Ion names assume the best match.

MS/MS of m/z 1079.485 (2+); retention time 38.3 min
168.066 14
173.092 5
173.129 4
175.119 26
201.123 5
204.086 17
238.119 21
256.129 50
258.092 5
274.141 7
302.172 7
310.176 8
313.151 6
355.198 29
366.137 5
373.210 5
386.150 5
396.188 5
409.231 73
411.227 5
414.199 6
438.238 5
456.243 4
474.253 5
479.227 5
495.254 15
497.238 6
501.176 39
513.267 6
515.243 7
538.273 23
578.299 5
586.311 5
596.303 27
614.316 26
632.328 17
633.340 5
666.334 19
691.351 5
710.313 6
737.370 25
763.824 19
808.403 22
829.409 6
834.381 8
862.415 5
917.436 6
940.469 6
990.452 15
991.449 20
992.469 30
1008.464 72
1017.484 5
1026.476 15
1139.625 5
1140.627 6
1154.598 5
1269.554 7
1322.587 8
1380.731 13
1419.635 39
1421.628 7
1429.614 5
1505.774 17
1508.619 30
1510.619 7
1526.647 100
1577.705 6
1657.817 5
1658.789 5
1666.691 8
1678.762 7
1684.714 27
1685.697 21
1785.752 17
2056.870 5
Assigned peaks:
| m/z | ion |
|---|---|
| 175.119 | y1 +R |
| 409.231 | y3 +PH |
| 538.273 | y4 +E |
| 666.334 | y5 +Q |
| 737.370 | y6 +A |
| 808.403 | y7 +A |
| 1026.476 | y8 +W(diox) |
| 1269.554 | y10 +QD |
| 1429.614 | y11 +C(cam) |
| 1526.647 | y12 +P |
| 763.824 | y12++ |
| 1684.714 | y14 +GT |
| 1785.752 | y15 +T |
| 173.092 | b2 +AT |
| 274.141 | b3 +T |
| 373.210 | b4 +V |
| 474.253 | b5 +T |
| 632.328 | b7 +GT |
| 1017.484 | b10 +PC(cam)Q |
| 1421.628 | b13 +DW(diox)A |
| 1008.464 | y8-H2O |
| 1508.619 | y12-H2O |
| 1666.691 | y14-H2O |
| 256.129 | b3-H2O |
| 355.198 | b4-H2O |
| 456.243 | b5-H2O |
| 513.267 | b6-H2O |
| 614.316 | b7-H2O |
| 173.129 | internal TV-CO |
| 201.123 | internal TV |
| 258.092 | internal PC(cam) |
| 302.172 | internal TTV |
| 386.150 | internal PC(cam)Q |
| 501.176 | internal PC(cam)QD |
Potential peptides:
1. ATTVTGTPC(cam)QDW(diox)AAQEPHR	fairly high, 90%
PTMs: carbamidomethylation on C9 and dioxidation on W12
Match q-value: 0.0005
Protein match: Plasminogen (PLG, P00747)
Location: 494-512
Organism: Homo sapiens
Measured neutral mass: 2156.955 Da

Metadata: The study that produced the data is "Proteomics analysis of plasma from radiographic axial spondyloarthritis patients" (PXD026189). Source organism: Homo sapiens. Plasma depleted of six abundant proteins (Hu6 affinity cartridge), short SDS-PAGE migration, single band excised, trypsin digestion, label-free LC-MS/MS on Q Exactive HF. The sample: material: depleted plasma; treatment: adalimumab; clinical group: axial spondyloarthritis, responder. The protease here was trypsin. Source instrument: Q Exactive HF.